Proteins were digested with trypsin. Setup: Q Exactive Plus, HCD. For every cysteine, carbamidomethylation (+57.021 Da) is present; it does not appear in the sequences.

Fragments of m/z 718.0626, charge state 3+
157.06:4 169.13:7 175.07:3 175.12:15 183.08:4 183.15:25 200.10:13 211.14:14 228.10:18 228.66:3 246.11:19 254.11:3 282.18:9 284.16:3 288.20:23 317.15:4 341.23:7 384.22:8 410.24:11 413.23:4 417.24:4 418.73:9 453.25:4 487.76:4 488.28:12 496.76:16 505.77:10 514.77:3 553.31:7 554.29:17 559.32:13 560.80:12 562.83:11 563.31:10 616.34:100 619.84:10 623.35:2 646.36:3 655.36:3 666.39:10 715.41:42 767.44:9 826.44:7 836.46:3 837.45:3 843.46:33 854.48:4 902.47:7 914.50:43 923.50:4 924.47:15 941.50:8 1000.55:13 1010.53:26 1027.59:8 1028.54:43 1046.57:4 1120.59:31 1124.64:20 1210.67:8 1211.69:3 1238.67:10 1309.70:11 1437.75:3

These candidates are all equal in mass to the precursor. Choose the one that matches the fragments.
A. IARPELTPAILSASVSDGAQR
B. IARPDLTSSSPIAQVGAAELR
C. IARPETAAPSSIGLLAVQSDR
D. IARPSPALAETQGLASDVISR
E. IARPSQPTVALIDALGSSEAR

(B)

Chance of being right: 99%
Fragment matches: 157.06 internal-SS-H2O, 175.07 internal-SS, 175.12 y1, 183.15 internal-PI-CO, 200.10 internal-AQ, 211.14 internal-PI, 282.18 internal-PIA, 288.20 y2, 341.23 b3, 384.22 b7²⁺, 410.24 internal-PIAQ, 413.23 y8-H2O²⁺, 417.24 y3, 418.73 b8-H2O²⁺, 488.28 y4, 505.77 b10-H2O²⁺, 514.77 b10²⁺, 553.31 b5, 554.29 b11-H2O²⁺, 559.32 y5, 562.83 y11²⁺, 616.34 y6, 619.84 b12²⁺, 646.36 b13-H2O²⁺, 655.36 b13²⁺, 666.39 b6, 715.41 y7, 767.44 b7, 826.44 y8-NH3, 836.46 b8-H2O, 837.45 b8-NH3, 843.46 y8, 854.48 b8, 914.50 y9, 923.50 b9-H2O, 924.47 b9-NH3, 941.50 b9, 1000.55 a10, 1010.53 b10-H2O, 1027.59 y10, 1028.54 b10, 1124.64 y11, 1238.67 b12, 1309.70 b13